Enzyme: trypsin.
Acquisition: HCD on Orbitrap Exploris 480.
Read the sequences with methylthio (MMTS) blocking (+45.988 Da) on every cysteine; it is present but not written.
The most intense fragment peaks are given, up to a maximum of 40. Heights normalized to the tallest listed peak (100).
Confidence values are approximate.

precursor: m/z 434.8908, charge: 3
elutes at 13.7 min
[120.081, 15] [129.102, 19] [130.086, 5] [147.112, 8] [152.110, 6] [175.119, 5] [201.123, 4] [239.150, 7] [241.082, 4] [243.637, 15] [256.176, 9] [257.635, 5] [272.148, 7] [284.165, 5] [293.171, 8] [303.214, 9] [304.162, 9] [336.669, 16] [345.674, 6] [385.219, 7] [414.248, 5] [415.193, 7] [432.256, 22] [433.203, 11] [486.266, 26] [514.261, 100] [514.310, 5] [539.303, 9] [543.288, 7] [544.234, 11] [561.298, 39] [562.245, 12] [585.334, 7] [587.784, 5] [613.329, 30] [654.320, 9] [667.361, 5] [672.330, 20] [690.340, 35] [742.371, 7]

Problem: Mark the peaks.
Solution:
120.081,b2-NH3^2
129.102,y1-H2O
130.086,y1-NH3
147.112,y1
152.110,y2^2
239.150,b2-NH3
256.176,b2
257.635,b4^2
272.148,y4-H2O^2
303.214,y2
336.669,y5-H2O^2
345.674,y5^2
385.219,b3
414.248,y3-H2O
415.193,int REE
432.256,y3
486.266,a4
514.261,b4
543.288,y4-H2O
544.234,int EEER
561.298,y4
585.334,a5
613.329,b5
672.330,y5-H2O
690.340,y5
742.371,b6

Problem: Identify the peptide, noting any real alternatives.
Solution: VREEVEEERK 99%

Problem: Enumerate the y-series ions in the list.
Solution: y1, y2, y3, y4 and y5.